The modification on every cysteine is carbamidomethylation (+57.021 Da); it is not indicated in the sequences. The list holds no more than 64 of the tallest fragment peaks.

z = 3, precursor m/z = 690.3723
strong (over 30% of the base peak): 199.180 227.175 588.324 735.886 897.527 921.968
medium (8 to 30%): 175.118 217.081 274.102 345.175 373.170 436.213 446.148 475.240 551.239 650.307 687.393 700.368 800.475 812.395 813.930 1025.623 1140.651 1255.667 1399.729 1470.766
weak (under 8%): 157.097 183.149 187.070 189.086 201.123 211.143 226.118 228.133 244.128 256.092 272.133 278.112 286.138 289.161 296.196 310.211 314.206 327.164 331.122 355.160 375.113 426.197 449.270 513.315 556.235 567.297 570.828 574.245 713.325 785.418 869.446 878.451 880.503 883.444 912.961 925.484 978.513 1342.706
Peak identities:
m/z 175.118: y1
m/z 289.161: y2
m/z 475.240: y3
m/z 588.324: y4
m/z 687.393: y5
m/z 800.475: y6
m/z 897.527: y7
m/z 449.270: y7^2
m/z 1025.623: y8
m/z 513.315: y8^2
m/z 1140.651: y9
m/z 570.828: y9^2
m/z 1255.667: y10
m/z 1342.706: y11
m/z 1399.729: y12
m/z 700.368: y12^2
m/z 1470.766: y13
m/z 735.886: y13^2
m/z 785.418: y14^2
m/z 813.930: y15^2
m/z 878.451: y16^2
m/z 921.968: y17^2
m/z 978.513: y18^2
m/z 227.175: b2
m/z 314.206: b3
m/z 272.133: y2-NH3
m/z 880.503: y7-NH3
m/z 869.446: y16-H2O^2
m/z 912.961: y17-H2O^2
m/z 296.196: b3-H2O
m/z 199.180: a2
m/z 157.097: int(GV)
m/z 183.149: int(PL-CO)
m/z 187.070: int(EG)
m/z 189.086: int(SE-CO)
m/z 201.123: int(LS)
m/z 211.143: int(PL)
m/z 217.081: int(SE)
m/z 228.133: int(GVA)
m/z 244.128: int(DK)
m/z 256.092: int(SEG-H2O)
m/z 274.102: int(SEG)
m/z 286.138: int(EGV)
m/z 310.211: int(PLV)
m/z 331.122: int(AGSD)
m/z 373.170: int(SEGV)
m/z 375.113: int(GSDD)
Top candidate: LLSEGVAGSDDKPLVIWNR
Match probability: 0.99
Modifications: none
Calculated monoisotopic mass: 2068.0953 Da
Error: -0.1 ppm
Share of listed intensity explained: 84%
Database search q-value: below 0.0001
Species: Phaeodactylum tricornutum
Order taken from the database: none

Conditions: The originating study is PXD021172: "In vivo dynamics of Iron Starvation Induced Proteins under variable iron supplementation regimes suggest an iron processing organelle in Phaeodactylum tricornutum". Sample source (organism): Phaeodactylum tricornutum. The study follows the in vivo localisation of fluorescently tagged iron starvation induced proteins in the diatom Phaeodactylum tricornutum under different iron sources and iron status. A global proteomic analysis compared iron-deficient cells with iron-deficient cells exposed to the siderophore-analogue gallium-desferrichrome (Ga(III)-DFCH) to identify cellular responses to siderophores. The sample: material: cells. The digest was prepared with trypsin. The measurements were made on Q Exactive Plus.